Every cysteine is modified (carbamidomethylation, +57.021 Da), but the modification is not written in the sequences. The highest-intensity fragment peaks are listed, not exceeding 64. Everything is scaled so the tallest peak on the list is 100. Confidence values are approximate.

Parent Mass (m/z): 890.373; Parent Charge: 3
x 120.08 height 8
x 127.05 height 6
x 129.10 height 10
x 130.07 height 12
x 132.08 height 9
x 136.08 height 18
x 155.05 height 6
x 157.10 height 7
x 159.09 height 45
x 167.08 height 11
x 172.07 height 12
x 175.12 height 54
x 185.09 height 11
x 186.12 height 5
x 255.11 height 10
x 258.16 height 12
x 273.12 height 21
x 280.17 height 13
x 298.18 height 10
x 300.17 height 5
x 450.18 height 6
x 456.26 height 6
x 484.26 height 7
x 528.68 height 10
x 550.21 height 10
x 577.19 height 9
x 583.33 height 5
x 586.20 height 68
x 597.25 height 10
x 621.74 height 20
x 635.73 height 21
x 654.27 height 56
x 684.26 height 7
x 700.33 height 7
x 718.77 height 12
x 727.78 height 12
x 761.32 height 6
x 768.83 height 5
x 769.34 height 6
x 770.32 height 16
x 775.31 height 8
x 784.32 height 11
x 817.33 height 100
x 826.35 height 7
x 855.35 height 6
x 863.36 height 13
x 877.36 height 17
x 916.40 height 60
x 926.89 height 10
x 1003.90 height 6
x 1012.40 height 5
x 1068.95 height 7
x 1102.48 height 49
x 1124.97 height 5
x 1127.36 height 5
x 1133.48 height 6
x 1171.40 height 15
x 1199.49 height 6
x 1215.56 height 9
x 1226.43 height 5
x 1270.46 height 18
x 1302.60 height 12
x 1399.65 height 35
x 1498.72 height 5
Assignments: 175.12 is y1+, 450.18 is y3+, 597.25 is y4+, 654.27 is y5+, 817.33 is y6+, 916.40 is y7+, 1102.48 is y8+, 1215.56 is y9+, 1302.60 is y10+, 1399.65 is y11+, 700.33 is y11++, 1498.72 is y12+, 1068.95 is y17++, 1133.48 is y18++, 172.07 is b2+, 273.12 is b3+, 1171.40 is b10+, 1270.46 is b11+, 1003.90 is y16-NH3++, 1124.97 is y18-NH3++, 155.05 is b2-NH3+, 255.11 is b3-H2O+, 157.10 is internal PS-CO, 167.08 is internal PS-H2O, 185.09 is internal PS, 280.17 is internal PSL-H2O, 298.18 is internal PSL, 300.17 is internal LW, 484.26 is internal PSLW, 583.33 is internal PSLWV, 120.08 is immonium F, 136.08 is immonium Y, 159.09 is immonium W
Leading candidate: GNTMEIQEDDVPSLWVYGFCDR, carrying a calcium ion in place of two protons (+37.947 Da) at an undetermined site
Confidence: probable, 90%
Protein: Beta-crystallin B1 (CRYBB1, P07318) | Residues: 162-183 | Taxon: Bos taurus

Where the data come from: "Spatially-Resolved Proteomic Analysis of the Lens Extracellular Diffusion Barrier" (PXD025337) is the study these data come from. The sample was taken from Bos taurus. Sample conditions: material: lens cortex (laser capture microdissected). Proteins were cut into peptides with trypsin. Instrument: Q Exactive Plus (fragmentation by HCD).